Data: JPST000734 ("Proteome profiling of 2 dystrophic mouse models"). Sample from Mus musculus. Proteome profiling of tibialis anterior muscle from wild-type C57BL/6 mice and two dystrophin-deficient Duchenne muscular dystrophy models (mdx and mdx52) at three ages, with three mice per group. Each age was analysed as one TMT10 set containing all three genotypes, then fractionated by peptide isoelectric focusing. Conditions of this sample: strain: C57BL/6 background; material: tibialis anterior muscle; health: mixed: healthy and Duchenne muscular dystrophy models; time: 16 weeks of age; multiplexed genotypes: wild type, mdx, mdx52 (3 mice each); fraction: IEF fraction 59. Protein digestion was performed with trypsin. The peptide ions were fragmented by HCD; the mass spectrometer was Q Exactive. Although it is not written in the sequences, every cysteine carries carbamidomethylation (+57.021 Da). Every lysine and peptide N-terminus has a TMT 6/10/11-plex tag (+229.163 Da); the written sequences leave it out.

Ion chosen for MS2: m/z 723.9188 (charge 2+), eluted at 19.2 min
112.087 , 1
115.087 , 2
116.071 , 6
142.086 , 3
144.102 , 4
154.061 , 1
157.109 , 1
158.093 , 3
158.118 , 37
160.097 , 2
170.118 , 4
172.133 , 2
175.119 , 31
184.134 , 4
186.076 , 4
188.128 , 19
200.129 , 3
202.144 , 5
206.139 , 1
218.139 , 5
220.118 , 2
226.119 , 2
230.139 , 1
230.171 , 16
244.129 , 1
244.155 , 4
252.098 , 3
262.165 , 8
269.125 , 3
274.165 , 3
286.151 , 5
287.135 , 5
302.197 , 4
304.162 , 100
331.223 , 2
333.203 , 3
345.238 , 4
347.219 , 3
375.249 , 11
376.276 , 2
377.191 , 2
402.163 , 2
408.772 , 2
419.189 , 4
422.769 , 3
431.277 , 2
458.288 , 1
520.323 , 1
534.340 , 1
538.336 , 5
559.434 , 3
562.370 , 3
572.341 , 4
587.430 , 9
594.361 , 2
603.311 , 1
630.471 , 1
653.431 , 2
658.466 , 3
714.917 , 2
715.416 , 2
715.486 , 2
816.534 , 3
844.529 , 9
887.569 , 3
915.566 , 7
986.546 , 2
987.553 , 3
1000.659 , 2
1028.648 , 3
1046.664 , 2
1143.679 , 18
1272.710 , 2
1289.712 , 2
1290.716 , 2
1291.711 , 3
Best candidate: KAGEALN(+0.98)ER
Posterior probability: 0.99
Other contenders: none in contention
PTMs: deamidation on N7
Formula: C56[13C]8H109N15[15N]2O20
Theoretical neutral mass: 1445.8244 Da
Precursor error: -0.9 ppm
Backbone bonds with an ion: 8 of 8
Stretches of unproven order: none
Assigned peaks: y1 = 175.119; y2 = 304.162; y3 = 419.189; y5 = 603.311; b1 = 587.430; b2 = 658.466; b3 = 715.486; b4 = 844.529; b4^2+ = 422.769; b5 = 915.566; b5^2+ = 458.288; b6 = 1028.648; b7 = 1143.679; b7^2+ = 572.341; b8 = 1272.710; y1-H2O = 157.109; y1-NH3 = 158.093; y2-H2O = 286.151; y2-NH3 = 287.135; y3-NH3 = 402.163; a1 = 559.434; a2 = 630.471; a4 = 816.534; a5 = 887.569; a6 = 1000.659; p-H2O^2+ = 714.917; imm R-NH3 = 112.087; cleaved tag = 230.171; p-H2O^2+ isotope = 715.416